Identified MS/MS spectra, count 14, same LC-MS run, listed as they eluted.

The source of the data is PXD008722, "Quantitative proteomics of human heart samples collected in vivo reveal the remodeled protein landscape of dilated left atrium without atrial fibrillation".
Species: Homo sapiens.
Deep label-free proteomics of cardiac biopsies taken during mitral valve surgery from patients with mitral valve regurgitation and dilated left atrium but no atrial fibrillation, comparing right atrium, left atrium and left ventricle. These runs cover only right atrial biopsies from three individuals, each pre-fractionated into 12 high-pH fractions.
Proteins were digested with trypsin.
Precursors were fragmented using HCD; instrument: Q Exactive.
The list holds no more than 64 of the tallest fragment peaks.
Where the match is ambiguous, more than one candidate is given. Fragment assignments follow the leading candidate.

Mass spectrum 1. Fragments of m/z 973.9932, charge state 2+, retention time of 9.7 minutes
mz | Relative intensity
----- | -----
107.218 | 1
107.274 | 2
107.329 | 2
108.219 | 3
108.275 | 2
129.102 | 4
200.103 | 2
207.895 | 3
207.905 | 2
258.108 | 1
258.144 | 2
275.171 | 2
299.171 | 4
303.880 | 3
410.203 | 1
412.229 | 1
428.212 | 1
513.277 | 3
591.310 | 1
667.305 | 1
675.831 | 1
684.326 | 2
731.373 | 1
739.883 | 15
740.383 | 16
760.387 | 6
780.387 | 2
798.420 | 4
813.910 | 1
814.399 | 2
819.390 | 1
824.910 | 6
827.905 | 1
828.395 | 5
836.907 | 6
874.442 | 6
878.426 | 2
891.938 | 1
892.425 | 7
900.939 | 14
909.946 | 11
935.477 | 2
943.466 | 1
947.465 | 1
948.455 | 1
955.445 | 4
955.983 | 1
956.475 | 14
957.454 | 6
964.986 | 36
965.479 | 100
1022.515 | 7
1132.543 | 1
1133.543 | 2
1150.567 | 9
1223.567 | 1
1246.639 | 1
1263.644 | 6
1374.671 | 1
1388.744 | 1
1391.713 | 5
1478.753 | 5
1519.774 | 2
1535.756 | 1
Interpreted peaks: y2 +QK (275.17), y3 +H (412.23), y4 +T (513.28), y6 +RE (798.42), y7 +H (935.48), y8 +S (1022.52), y9 +Q (1150.57), y10 +I (1263.64), y11 +Q (1391.71), y12 +Q (1519.77), y12(2+) (760.39), y13(2+) +E (824.91), y14(2+) +V (874.44), b2 +QA (200.10), b3 +V (299.17), b4 +E (428.21), b6 +QQ (684.33), b13 (1535.76), b14(2+) +H (836.91), b15(2+) +Q (900.94), y1-H2O (129.10), y2-NH3 (258.14), y9-NH3 (1133.54), y11-NH3 (1374.67), b4-H2O (410.20), b6-NH3 (667.31), b7-NH3 (780.39), b10-NH3 (1132.54), b14-H2O(2+) (827.91), b14-NH3(2+) (828.40), b15-H2O(2+) (891.94), b15-NH3(2+) (892.43), p-H2O(2+) (964.99), p-NH3(2+) (965.48), int EQ (258.11)
Candidate sequences:
1. QAVEQQIQSHRETHQK [confident]

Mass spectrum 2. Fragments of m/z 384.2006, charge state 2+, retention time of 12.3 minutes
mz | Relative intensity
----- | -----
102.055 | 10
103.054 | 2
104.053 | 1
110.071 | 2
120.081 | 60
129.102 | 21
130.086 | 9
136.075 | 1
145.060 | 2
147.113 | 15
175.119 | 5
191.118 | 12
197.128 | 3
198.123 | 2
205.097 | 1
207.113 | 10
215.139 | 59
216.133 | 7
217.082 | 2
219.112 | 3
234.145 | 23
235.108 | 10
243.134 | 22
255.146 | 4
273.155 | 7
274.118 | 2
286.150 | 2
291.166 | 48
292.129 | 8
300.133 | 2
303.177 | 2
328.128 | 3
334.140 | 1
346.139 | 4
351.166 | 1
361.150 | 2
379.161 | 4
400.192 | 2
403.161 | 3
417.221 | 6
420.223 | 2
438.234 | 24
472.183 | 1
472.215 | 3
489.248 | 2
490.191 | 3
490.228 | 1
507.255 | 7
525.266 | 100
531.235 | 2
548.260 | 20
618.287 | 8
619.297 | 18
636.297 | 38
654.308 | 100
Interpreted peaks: y1 +K (147.11), y2 +S (234.15), y3 +G (291.17), y4 +F (438.23), y5 +S (525.27), y6 +E (654.31), b2 +IE (243.13), y1-H2O (129.10), y1-NH3 (130.09), y2-H2O (216.13), y3-H2O (273.16), y4-H2O (420.22), y5-H2O (507.26), y6-H2O (636.30), a2 (215.14), int GS (145.06), int FG (205.10), int SF-CO (207.11), int ES (217.08), int SF (235.11), int SFG-H2O (274.12), int SFG (292.13), int SFGS (379.16), immonium E (102.06), immonium F (120.08)
Candidate sequences:
1. IESFGSK [confident]

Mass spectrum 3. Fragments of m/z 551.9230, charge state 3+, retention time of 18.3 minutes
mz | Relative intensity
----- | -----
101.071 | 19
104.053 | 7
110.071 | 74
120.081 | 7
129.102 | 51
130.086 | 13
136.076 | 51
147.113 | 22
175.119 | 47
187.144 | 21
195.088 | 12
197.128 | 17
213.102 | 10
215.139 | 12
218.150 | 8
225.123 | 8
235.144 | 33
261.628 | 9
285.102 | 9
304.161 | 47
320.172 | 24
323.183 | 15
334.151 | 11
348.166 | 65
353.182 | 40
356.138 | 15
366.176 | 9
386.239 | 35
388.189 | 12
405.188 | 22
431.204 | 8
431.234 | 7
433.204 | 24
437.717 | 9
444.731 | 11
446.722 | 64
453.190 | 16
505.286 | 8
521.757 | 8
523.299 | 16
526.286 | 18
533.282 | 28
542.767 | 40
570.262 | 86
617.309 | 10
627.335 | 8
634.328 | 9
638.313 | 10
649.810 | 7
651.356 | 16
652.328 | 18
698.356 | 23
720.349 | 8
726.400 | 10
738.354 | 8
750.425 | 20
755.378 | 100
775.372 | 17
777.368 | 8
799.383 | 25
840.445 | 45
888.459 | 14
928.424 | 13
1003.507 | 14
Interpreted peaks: y1 +K (147.11), y3 +HM(+15.99) (431.20), y5 +SV (617.31), y11(2+) (649.81), b2 +M(+15.99)H (285.10), b3 +A (356.14), b4 +P (453.19), b7 +PIN (777.37), y1-H2O (129.10), y1-NH3 (130.09), immonium M (104.05), immonium H (110.07)
Candidate sequences:
1. M(+15.99)HAPPINMESVHM(+15.99)K [fairly confident]
2. M(+15.99)HAPPINM(+15.99)ESVHMK [doubtful]
These differ only in where the modification sits.

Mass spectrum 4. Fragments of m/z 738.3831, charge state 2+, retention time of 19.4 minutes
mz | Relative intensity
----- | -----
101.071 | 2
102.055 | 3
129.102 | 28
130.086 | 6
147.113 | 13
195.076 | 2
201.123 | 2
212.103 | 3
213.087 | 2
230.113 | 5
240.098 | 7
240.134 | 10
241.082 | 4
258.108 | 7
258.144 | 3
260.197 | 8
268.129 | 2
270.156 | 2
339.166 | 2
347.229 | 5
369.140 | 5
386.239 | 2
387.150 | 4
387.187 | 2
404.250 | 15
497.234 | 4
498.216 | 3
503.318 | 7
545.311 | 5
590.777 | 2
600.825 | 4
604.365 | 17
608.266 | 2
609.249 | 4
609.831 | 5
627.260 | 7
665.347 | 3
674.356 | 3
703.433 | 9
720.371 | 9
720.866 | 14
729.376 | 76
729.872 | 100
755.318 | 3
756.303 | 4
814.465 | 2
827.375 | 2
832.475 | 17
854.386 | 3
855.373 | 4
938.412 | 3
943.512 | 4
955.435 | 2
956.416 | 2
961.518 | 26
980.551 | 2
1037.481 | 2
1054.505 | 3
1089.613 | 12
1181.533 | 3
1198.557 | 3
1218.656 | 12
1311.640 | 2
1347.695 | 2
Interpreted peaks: y1 +K (147.11), y2 +L (260.20), y3 +S (347.23), y4 +G (404.25), y5 +V (503.32), y6 +T (604.37), y7 +V (703.43), y8 +E (832.48), y9 +E (961.52), y10 +K (1089.61), y10(2+) (545.31), y11 +E (1218.66), y11(2+) (609.83), y12 +E (1347.70), y12(2+) (674.36), b2 +QE (258.11), b3 +E (387.15), y1-H2O (129.10), y1-NH3 (130.09), y4-H2O (386.24), y8-H2O (814.47), y9-H2O (943.51), y11-H2O(2+) (600.83), y12-H2O(2+) (665.35), b2-H2O (240.10), b2-NH3 (241.08), b3-H2O (369.14), b4-H2O (497.23), b4-NH3 (498.22), b5-NH3 (627.26), b6-H2O (755.32), b6-NH3 (756.30), b7-H2O (854.39), b7-NH3 (855.37), b8-H2O (955.44), b8-NH3 (956.42), b9-H2O (1054.51), b11-H2O (1198.56), b12-H2O (1311.64), a1 (101.07), a2 (230.11), p-H2O(2+) (729.38), p-NH3(2+) (729.87), int VT (201.12), int EK-H2O (240.13), int EK (258.14), int EEK (387.19), immonium E (102.06)
Candidate sequences:
1. QEEKEEVTVGSLK [confident]

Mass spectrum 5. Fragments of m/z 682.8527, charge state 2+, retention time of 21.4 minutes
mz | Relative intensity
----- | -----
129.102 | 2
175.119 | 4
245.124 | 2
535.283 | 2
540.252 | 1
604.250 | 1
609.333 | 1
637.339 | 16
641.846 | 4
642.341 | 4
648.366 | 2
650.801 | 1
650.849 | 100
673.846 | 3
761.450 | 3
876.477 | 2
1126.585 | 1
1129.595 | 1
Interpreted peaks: y1 +R (175.12), y5 (535.28), y6 +L (648.37), y7 +L (761.45), y8 +D (876.48), y11(2+) +ANR (609.33), b5 (604.25), y2-NH3 (245.12), y10-NH3 (1129.60), b5-CH4SO (540.25), b11-CH4SO (1126.59), p-CH4SO(2+) (650.85), p-H2O(2+) (673.85)
Candidate sequences:
1. M(+15.99)ANRDLLSSVSR [fairly confident]

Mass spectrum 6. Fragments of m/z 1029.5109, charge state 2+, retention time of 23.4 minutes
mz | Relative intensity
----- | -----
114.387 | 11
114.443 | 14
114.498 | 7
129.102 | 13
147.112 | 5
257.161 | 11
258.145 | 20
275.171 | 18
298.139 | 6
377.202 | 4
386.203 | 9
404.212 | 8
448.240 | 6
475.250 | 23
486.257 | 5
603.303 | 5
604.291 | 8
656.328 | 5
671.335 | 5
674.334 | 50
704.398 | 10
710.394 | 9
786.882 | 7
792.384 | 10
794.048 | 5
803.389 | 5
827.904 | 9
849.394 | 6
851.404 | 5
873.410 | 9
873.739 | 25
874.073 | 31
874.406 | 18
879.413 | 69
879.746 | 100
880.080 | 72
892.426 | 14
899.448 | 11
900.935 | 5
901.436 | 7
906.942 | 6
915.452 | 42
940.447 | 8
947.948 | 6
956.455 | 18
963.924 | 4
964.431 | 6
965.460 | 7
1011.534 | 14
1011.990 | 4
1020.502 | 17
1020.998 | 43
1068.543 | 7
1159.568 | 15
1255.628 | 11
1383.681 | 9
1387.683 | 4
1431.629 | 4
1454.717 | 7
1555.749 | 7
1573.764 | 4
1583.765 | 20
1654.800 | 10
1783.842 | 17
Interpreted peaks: y1 +K (147.11), y2 +Q (275.17), y3 +E (404.21), y4 +A (475.25), y5 +E (604.29), y7 +QA (803.39), y10 +RAE (1159.57), y12 +LD (1387.68), y14(2+) +NA (786.88), y15(2+) +E (851.40), y16(2+) +K (915.45), b4 (486.26), b6 +NA (671.34), b8 +LD (899.45), b11 +RAE (1255.63), b12 +Q (1383.68), b13 +A (1454.72), b14 +E (1583.77), b14(2+) (792.38), b15 +A (1654.80), b15(2+) (827.90), b16 +E (1783.84), b16(2+) (892.43), b17(2+) +Q (956.46), y1-H2O (129.10), y2-H2O (257.16), y2-NH3 (258.15), y3-H2O (386.20), y16-NH3(2+) (906.94), b17-NH3(2+) (947.95), p-H2O(2+) (1020.50), p-NH3(2+) (1021.00)
Candidate sequences:
1. LDKENALDRAEQAEAEQK [confident]

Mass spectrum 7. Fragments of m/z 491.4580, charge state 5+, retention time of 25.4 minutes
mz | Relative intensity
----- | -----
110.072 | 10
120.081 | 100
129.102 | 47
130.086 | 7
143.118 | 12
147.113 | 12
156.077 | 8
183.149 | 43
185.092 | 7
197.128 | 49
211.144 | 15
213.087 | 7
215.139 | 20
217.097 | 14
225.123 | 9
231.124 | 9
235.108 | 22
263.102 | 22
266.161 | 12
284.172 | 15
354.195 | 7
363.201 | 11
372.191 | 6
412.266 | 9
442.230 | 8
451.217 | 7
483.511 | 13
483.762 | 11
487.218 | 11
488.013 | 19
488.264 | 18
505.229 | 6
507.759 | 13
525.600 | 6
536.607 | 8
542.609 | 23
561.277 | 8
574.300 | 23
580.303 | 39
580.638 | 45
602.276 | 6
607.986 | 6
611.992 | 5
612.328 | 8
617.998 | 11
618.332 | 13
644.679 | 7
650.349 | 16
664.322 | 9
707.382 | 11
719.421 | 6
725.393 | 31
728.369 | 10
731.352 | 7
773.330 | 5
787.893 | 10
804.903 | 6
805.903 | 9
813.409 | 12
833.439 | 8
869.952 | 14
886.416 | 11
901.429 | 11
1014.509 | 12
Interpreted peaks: y1 +K (147.11), y2 +H (284.17), y3 +K (412.27), y6 +PTD (725.39), y6(2+) (363.20), y14(2+) (813.41), y14(3+) (542.61), y15(2+) +I (869.95), y15(3+) (580.30), y16(3+) +I (618.00), y17(3+) +P (650.35), b4 (505.23), b5 +P (602.28), y1-H2O (129.10), y1-NH3 (130.09), y2-H2O (266.16), y6-H2O (707.38), y6-H2O(2+) (354.20), y14-NH3(2+) (804.90), b2-H2O (225.12), b3-H2O (372.19), b4-H2O (487.22), a2 (215.14), int PI-CO (183.15), int DP-CO (185.09), int PI (211.14), int DP (213.09), int FD-CO (235.11), int FD (263.10), int KPTD (442.23), immonium H (110.07), immonium F (120.08), y15(3+)+i (580.64), y16(3+)+i (618.33)
Candidate sequences:
1. ELFDPIISDRHGGYKPTDKHK [fairly confident]

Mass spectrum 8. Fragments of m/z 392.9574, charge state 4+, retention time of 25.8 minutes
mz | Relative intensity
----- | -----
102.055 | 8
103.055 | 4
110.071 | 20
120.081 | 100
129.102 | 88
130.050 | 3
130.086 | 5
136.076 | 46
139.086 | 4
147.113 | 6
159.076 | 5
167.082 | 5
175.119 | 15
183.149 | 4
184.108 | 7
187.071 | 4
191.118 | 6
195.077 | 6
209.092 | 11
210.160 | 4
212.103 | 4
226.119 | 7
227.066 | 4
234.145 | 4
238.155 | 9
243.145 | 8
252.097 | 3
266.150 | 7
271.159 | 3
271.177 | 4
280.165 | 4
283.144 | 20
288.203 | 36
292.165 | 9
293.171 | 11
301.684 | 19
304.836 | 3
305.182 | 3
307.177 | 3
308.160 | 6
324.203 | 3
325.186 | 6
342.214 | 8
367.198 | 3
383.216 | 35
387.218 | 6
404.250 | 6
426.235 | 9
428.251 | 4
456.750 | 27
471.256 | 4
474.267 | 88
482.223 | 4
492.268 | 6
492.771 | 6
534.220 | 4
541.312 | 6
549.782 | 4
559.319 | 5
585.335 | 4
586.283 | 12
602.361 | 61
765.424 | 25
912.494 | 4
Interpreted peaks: y1 +R (175.12), y2 +L (288.20), y4 +GE (474.27), y5 +K (602.36), y5(2+) (301.68), y6 +Y (765.42), y6(2+) (383.22), y7 +F (912.49), y7(2+) (456.75), y7(3+) (304.84), y8(2+) +A (492.27), y9(2+) +D (549.78), b2 +NK (243.15), b3 +V (342.21), b4 +E (471.26), b5 +D (586.28), y2-NH3 (271.18), y5-NH3 (585.34), y5-NH3(2+) (293.17), b2-NH3 (226.12), b3-H2O (324.20), b3-NH3 (325.19), int DA-CO (159.08), int DA (187.07), int YK (292.17), int KGEL (428.25), immonium E (102.06), immonium F (120.08), immonium Y (136.08), y8(2+)+i (492.77)
Candidate sequences:
1. NKVEDAFYKGELR [confident]

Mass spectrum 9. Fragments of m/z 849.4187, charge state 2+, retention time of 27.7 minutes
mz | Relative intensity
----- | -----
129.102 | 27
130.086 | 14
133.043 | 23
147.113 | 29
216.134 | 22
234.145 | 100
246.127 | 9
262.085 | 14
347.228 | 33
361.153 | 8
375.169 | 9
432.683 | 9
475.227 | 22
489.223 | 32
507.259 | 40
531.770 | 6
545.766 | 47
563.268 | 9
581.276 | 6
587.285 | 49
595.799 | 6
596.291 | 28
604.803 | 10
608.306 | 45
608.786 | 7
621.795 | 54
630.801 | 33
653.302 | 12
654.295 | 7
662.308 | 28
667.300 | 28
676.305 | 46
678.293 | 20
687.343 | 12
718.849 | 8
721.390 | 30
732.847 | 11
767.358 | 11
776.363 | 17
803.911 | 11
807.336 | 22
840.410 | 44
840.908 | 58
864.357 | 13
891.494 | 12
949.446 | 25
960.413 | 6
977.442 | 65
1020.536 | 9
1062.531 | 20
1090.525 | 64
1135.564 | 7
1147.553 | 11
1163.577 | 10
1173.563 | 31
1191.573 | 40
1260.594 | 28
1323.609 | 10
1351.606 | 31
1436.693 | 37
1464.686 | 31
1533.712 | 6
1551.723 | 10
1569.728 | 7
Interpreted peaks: y1 +K (147.11), y2 +S (234.15), y3 +I (347.23), y4 +C(+57.02) (507.26), y5 +T (608.31), y6 +L (721.39), y8 +GI (891.49), y9 +E (1020.54), y10 +D (1135.56), b5 (563.27), b6 +D (678.29), b7 +E (807.34), b8 +G (864.36), b8(2+) (432.68), b9 +I (977.44), b9(2+) (489.22), b10 +L (1090.53), b10(2+) (545.77), b11 +T (1191.57), b11(2+) (596.29), b12 +C(+57.02) (1351.61), b12(2+) (676.31), b13 +I (1464.69), b13(2+) (732.85), b14 +S (1551.72), b14(2+) (776.36), y1-H2O (129.10), y1-NH3 (130.09), y2-H2O (216.13), b9-NH3 (960.41), b11-H2O (1173.56), b11-H2O(2+) (587.29), b12-H2O(2+) (667.30), b14-H2O (1533.71), b14-H2O(2+) (767.36), a9 (949.45), a10 (1062.53), a11 (1163.58), a12 (1323.61), a13 (1436.69), p-H2O(2+) (840.41), p-NH3(2+) (840.91), int TC(+57.02) (262.09), int C(+57.02)IS (361.15), int LTC(+57.02) (375.17), immonium C(cam) (133.04)
Candidate sequences:
1. (-17.03)-QASHRDEGILTC(+57.02)ISK [confident]

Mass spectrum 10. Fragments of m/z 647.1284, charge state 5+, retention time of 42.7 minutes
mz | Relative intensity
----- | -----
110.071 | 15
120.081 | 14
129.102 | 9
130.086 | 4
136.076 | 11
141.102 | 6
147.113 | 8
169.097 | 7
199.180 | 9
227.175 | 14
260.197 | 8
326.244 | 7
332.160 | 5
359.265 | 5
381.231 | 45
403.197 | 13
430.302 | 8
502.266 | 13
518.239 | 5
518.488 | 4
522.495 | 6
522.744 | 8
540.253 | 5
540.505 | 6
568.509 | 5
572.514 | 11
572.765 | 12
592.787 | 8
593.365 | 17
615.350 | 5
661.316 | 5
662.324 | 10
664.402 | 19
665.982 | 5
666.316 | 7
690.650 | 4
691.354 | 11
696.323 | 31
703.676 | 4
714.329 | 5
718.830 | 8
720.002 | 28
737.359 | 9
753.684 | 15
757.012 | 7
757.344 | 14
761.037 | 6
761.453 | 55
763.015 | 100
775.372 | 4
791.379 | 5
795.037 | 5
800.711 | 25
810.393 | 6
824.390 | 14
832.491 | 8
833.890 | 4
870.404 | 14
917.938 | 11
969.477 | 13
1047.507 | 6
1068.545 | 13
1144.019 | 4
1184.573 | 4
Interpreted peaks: y1 +K (147.11), y2 +L (260.20), y3 +V (359.27), y4 +A (430.30), y5 +Y (593.37), y6 +A (664.40), y7 +P (761.45), y7(2+) (381.23), y8 +A (832.49), b6(2+) (403.20), b8 +LE (1047.51), b9 +H (1184.57), b9(2+) (592.79), b10(2+) +H (661.32), b11(2+) +D (718.83), b12(2+) +I (775.37), b15(2+) +GLD (917.94), b17(3+) +HD (696.32), b18(3+) +A (720.00), b19(2+) +E (1144.02), b19(3+) (763.02), b20(3+) +L (800.71), b21(3+) +A (824.39), y1-H2O (129.10), y1-NH3 (130.09), int AP-CO (141.10), int AP (169.10), int PAY (332.16), int PAYAV (502.27), int PAYAVL (615.35), immonium H (110.07), immonium F (120.08), immonium Y (136.08)
Candidate sequences:
1. KFRDEELEHHDIGLDHDAELAPAYAVLK [confident]

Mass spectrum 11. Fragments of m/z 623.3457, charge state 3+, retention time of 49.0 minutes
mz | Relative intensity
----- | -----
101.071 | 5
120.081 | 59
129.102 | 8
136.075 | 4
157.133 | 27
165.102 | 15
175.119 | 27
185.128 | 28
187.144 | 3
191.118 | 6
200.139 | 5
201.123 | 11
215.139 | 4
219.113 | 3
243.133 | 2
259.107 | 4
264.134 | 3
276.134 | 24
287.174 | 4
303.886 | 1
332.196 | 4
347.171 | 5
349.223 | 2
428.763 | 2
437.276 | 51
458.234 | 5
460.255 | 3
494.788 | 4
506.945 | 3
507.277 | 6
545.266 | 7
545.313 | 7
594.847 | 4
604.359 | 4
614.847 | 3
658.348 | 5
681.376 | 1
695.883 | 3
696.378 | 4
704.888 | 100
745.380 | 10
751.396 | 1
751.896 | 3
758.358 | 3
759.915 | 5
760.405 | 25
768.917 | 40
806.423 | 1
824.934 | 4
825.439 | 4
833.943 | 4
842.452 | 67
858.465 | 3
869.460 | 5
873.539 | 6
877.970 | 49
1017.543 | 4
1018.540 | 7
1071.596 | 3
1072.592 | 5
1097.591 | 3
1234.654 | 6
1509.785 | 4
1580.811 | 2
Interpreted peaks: y1 +R (175.12), y5 (604.36), y7 +LR (873.54), y7(2+) (437.28), y8(2+) +D (494.79), y9(2+) +T (545.31), y10(2+) +V (594.85), y12(2+) +YG (704.89), y13(2+) +Q (768.92), y14(2+) +F (842.45), y15(2+) +A (877.97), b2 +IA (185.13), b3 +F (332.20), b4 +Q (460.26), y3-NH3(2+) (200.14), y7-NH3(2+) (428.76), y9-NH3 (1072.59), y11-NH3(2+) (614.85), y12-H2O(2+) (695.88), y12-NH3(2+) (696.38), y13-H2O(2+) (759.92), y13-NH3(2+) (760.41), y14-NH3(2+) (833.94), y15-NH3(2+) (869.46), a2 (157.13), int AF-CO (191.12), int VT (201.12), int AF (219.11), int FQ (276.13), int AFQ (347.17), immonium Q (101.07), immonium F (120.08), immonium Y (136.08)
Candidate sequences:
1. IAFQYGVTDLRGMLKR [confident]

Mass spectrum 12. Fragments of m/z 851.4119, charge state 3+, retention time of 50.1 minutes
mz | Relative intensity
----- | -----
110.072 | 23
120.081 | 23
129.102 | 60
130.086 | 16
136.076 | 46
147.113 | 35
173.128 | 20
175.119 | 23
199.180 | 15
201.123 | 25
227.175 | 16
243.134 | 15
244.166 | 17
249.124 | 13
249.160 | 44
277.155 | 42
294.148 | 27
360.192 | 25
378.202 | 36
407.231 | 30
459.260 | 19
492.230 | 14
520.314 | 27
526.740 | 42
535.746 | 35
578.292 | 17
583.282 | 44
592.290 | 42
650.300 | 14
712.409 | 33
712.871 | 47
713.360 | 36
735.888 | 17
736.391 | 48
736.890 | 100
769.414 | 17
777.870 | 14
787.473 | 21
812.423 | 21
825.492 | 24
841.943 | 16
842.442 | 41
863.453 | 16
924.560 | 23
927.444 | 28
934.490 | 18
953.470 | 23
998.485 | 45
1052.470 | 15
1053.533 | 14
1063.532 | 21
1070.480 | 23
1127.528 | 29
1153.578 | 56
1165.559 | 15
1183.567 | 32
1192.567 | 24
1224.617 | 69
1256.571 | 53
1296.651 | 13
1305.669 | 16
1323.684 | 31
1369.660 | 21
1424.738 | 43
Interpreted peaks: y1 +K (147.11), y2 +M(+15.99) (294.15), y3 +L (407.23), y4 +L (520.31), y6 +YE (812.42), y7 +D (927.44), y8 +A (998.49), y9 +E (1127.53), y10 +E (1256.57), y11 +L (1369.66), b10(2+) (492.23), b11 +S (1070.48), b11(2+) (535.75), b12 +L (1183.57), b12(2+) (592.29), b13 +L (1296.65), b15(2+) +EE (777.87), y1-H2O (129.10), y1-NH3 (130.09), y7-CH4SO (863.45), y8-CH4SO (934.49), y9-CH4SO (1063.53), y10-CH4SO (1192.57), b11-H2O (1052.47), b11-H2O(2+) (526.74), b12-H2O (1165.56), b12-H2O(2+) (583.28), immonium H (110.07), immonium Y (136.08)
Candidate sequences:
1. NKHGETSASASLLEEADYELLM(+15.99)K [confident]

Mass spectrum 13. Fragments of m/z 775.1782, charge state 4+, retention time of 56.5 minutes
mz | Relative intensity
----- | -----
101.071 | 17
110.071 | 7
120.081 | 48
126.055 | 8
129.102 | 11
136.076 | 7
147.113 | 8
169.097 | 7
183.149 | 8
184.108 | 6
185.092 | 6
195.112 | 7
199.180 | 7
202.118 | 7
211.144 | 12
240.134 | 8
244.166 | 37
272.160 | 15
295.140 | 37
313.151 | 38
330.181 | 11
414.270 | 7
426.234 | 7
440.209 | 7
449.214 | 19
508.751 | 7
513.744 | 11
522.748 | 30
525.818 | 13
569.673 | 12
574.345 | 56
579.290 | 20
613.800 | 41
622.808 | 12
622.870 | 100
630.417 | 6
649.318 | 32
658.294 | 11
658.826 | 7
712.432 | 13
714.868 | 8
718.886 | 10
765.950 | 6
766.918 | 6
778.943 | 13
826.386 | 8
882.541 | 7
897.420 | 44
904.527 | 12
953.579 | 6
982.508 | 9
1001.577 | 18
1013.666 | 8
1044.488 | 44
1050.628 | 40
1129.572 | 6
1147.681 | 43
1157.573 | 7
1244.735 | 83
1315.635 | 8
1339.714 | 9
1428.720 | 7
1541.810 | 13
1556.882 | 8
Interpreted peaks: y1 +K (147.11), y2 +P (244.17), y4 +GL (414.27), y7 +NAL (712.43), y9 +AV (882.54), y10 +A (953.58), y11 +P (1050.63), y11(2+) (525.82), y12 +P (1147.68), y12(2+) (574.35), y13 +P (1244.74), y13(2+) (622.87), y16 +PSQ (1556.88), y16(2+) (778.94), b6 (658.29), b8 +PA (826.39), b9 +A (897.42), b9(2+) (449.21), b10 +F (1044.49), b10(2+) (522.75), b11 +L (1157.57), b11(2+) (579.29), b12(2+) +S (622.81), b13 +A (1315.64), b14 +L (1428.72), b14(2+) (714.87), b15 +L (1541.81), y1-H2O (129.10), b9-H2O(2+) (440.21), b10-H2O(2+) (513.74), b12-H2O(2+) (613.80), b13-H2O(2+) (649.32), a11 (1129.57), int PA (169.10), int LP-CO (183.15), int PS (185.09), int PP (195.11), int LP (211.14), int PAA (240.13), int LSA (272.16), int PSQ-H2O (295.14), int PSQ (313.15), int LPSQ (426.23), immonium Q (101.07), immonium H (110.07), immonium F (120.08)
Candidate sequences:
1. FGHSQTPAAFLSALLPSQPPPAAVNALGLPK [confident]

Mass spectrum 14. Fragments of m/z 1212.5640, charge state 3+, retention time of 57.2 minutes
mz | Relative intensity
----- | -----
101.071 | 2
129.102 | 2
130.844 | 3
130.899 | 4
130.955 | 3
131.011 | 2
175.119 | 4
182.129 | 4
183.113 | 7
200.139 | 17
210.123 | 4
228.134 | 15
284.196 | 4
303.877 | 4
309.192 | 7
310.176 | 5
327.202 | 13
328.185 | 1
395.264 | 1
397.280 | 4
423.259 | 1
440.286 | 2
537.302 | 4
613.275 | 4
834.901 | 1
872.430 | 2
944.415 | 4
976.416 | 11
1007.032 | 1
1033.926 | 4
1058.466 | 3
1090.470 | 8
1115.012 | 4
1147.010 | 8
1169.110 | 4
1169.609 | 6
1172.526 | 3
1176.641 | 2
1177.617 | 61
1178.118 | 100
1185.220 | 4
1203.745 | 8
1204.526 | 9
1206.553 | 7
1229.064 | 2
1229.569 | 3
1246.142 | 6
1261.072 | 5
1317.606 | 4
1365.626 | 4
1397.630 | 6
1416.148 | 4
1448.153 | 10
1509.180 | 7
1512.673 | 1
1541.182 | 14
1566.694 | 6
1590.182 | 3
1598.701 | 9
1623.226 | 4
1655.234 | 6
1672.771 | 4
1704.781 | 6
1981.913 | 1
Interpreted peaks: y1 +R (175.12), y4 +QYM(+15.99) (613.28), y16(2+) (976.42), y17(2+) +D (1033.93), y18(2+) +L (1090.47), y19(2+) +I (1147.01), y20(2+) +D (1204.53), y21(2+) +L (1261.07), y22(2+) +L (1317.61), y23(2+) +C(+57.02) (1397.63), y24(2+) +T (1448.15), y25(2+) +E (1512.67), y26(2+) +G (1541.18), y27(2+) +D (1598.70), y28(2+) +I (1655.23), y29(2+) +V (1704.78), b2 +QV (228.13), b3 +V (327.20), b4 +I (440.29), y16-CH4SO(2+) (944.42), y18-CH4SO(2+) (1058.47), y19-CH4SO(2+) (1115.01), y20-CH4SO(2+) (1172.53), y21-CH4SO(2+) (1229.06), y23-CH4SO(2+) (1365.63), y24-CH4SO(2+) (1416.15), y26-CH4SO(2+) (1509.18), y27-CH4SO(2+) (1566.69), y27-NH3(2+) (1590.18), y29-CH4SO(2+) (1672.77), b2-H2O (210.12), b3-H2O (309.19), b3-NH3 (310.18), b4-NH3 (423.26), b5-H2O (537.30), a1 (101.07), a2 (200.14), p-H2O(3+) (1206.55), int VID (328.19), y21-CH4SO(2+)+i (1229.57)
Candidate sequences:
1. QVVIDGETC(+57.02)LLDILDTAGQEEYSAMRDQYM(+15.99)R [fairly confident]
2. QVVIDGETC(+57.02)LLDILDTAGQEEYSAM(+15.99)RDQYMR [doubtful]
These differ only in where the modification sits.